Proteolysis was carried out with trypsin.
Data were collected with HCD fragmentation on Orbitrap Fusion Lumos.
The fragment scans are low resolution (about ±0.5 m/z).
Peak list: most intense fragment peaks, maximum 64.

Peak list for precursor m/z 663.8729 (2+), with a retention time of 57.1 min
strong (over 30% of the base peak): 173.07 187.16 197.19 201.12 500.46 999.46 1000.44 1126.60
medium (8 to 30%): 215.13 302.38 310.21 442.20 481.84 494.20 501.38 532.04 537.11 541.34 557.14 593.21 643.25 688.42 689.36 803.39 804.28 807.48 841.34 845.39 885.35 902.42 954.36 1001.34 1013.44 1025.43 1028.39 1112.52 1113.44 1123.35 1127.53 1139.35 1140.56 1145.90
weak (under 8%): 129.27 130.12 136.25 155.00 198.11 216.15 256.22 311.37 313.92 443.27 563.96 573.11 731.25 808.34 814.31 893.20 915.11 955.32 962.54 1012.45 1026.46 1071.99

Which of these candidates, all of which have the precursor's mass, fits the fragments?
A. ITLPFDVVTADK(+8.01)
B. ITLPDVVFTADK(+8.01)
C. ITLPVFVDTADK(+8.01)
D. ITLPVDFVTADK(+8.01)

D; ITLPVDFVTADK(+8.01). In terms of matched b and y ions, the counts are 10 for A, 10 for B, 10 for C and 12 for D.

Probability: 99%
Matched peaks: y1 (155.00), y4 (442.20), y5 (541.34), y6 (688.42), y7 (803.39), y8 (902.42), y9 (999.46), y9++ (500.46), y10 (1112.52), b2 (215.13), b2-H2O (197.19), b3-H2O (310.21), a2 (187.16), b8 or y8-NH3 (885.35), y7 M+1 (804.28), y9 M+1 (1000.44), y10 M+1 (1113.44)